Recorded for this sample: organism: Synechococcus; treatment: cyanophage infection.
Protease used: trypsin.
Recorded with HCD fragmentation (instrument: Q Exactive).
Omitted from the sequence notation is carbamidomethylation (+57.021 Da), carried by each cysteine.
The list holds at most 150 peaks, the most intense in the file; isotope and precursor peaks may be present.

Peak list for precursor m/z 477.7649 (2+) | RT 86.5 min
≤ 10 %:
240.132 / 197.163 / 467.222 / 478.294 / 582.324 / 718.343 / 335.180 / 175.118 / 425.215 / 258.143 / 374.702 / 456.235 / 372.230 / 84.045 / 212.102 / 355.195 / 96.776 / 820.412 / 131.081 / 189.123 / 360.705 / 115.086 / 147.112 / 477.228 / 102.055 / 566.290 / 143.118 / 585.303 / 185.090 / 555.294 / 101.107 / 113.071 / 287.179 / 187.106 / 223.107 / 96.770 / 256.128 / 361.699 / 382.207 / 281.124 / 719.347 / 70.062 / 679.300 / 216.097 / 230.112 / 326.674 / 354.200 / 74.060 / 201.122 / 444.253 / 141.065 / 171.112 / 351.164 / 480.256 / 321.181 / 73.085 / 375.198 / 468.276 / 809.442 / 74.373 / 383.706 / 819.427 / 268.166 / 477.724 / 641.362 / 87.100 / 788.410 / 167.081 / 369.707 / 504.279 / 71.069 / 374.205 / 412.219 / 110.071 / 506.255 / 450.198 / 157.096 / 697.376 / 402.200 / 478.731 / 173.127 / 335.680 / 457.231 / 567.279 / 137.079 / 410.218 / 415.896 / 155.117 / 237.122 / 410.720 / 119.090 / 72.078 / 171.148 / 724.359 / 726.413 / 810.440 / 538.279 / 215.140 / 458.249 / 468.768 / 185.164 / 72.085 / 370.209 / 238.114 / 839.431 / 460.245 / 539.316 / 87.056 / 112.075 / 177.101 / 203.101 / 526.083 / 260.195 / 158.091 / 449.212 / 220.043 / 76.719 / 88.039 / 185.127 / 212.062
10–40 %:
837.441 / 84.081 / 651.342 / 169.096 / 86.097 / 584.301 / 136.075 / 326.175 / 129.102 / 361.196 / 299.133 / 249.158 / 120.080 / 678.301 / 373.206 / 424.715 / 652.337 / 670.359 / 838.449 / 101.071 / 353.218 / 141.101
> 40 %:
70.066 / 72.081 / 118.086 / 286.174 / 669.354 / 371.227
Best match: KELPNSPAV
Confidence: almost certain
PTMs: none; Elemental formula: C42H71N11O14; Calculated monoisotopic mass: 953.5182 Da; Explained intensity: 70%; Bond coverage: 7 of 8; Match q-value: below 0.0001; Precursor neutral mass: 953.515 Da; Order not fixed by the main ion series: K1-E2
Peaks accounted for:
- imm P, 70.066
- imm P 13C, 71.069
- imm V, 72.081
- imm V 13C, 73.085
- imm E-H2O, 84.045
- imm K-NH3, 84.081
- imm L/I, 86.097
- imm N, 87.056
- imm L/I 13C, 87.100
- a1, 101.107
- imm E, 102.055
- y1, 118.086
- y1 13C, 119.090
- internal-PA-CO, 141.101
- internal-SP-CO, 157.096
- internal-SP-H2O, 167.081
- internal-PA, 169.096
- y2-H2O, 171.112
- internal-SP, 185.090
- y2, 189.123
- internal-PN, 212.102
- b2-H2O, 240.132
- internal-SPA, 256.128
- b2, 258.143
- y3-H2O, 268.166
- internal-PNS-H2O, 281.124
- y3, 286.174
- y3 13C, 287.179
- internal-PNS, 299.133
- b6-H2O^2, 326.175
- b6-H2O^2 13C, 326.674
- b6^2, 335.180
- b6^2 13C, 335.680
- b3-H2O, 353.218
- b3-NH3, 354.200
- y4-H2O, 355.195
- b3, 371.227
- b3 13C, 372.230
- y4, 373.206
- y4 13C, 374.205
- b7-H2O^2, 374.702
- b7-NH3^2, 375.198
- b7^2, 383.706
- b8-H2O^2, 410.218
- b8-H2O^2 13C, 410.720
- internal-LPNS, 412.219
- internal-PNSPA, 467.222
- b4, 468.276
- y6-H2O, 566.290
- y6-NH3, 567.279
- b5, 582.324
- y6, 584.301
- y6 13C, 585.303
- a6, 641.362
- b6-H2O, 651.342
- b6, 669.354
- b6 13C, 670.359
- a8, 809.442
- a8 13C, 810.440
- b8-H2O, 819.427
- b8-NH3, 820.412
- b8, 837.441
- b8 13C, 838.449